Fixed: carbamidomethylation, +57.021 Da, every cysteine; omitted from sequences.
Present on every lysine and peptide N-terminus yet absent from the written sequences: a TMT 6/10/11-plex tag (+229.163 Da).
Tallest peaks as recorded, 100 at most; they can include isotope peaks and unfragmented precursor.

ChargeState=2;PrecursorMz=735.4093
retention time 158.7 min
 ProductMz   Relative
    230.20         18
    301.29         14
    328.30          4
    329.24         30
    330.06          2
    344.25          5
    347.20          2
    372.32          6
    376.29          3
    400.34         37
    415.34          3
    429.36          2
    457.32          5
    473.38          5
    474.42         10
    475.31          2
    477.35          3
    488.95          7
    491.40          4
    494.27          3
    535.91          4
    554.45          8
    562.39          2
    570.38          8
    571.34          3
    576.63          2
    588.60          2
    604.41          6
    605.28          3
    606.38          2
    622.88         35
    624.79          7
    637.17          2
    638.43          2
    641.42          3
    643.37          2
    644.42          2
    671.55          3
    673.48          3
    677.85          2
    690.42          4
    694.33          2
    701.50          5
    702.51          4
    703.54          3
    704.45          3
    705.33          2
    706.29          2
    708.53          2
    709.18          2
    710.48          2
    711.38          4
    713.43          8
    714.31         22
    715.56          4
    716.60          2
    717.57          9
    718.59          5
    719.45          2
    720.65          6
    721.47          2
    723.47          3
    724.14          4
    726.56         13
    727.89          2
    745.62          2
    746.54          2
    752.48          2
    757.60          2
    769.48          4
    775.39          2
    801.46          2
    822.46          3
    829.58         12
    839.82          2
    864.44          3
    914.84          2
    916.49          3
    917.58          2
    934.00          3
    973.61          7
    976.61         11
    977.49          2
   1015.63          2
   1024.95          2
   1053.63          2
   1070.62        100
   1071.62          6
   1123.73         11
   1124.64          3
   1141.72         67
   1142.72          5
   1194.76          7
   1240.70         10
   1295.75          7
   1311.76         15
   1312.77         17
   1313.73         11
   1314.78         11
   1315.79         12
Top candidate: VAPGFQFFATR
Assignment confidence: 99%
Modified residues: only the fixed ones
Formula: C68[13C]4H105N16[15N]O16
Calculated mass: 1468.8030 Da
From protein: Midasin (MDN1, Q9NU22)
Location: 434-444
Stretches of unproven order: none
Ions assigned:
301.29 → a1
329.24 → b1
372.32 → a2
400.34 → b2
477.35 → y4-NH3
494.27 → y4
535.91 → y9^2+
554.45 → b4
641.42 → y5
673.48 → a5
701.50 → b5
726.56 → precursor-H2O^2+
769.48 → y6
829.58 → b6
916.49 → y7
917.58 → y7 isotope
973.61 → y8
976.61 → b7
977.49 → b7 isotope
1070.62 → y9
1071.62 → y9 isotope
1123.73 → b8
1141.72 → y10
1142.72 → y10 isotope
1194.76 → b9
1295.75 → b10

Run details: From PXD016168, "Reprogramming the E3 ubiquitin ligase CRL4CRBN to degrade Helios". Organism(s): Homo sapiens. The protease here was trypsin. Instrument = Orbitrap Fusion Lumos; fragmentation = CID. The fragment scans are low resolution (about ±0.5 m/z).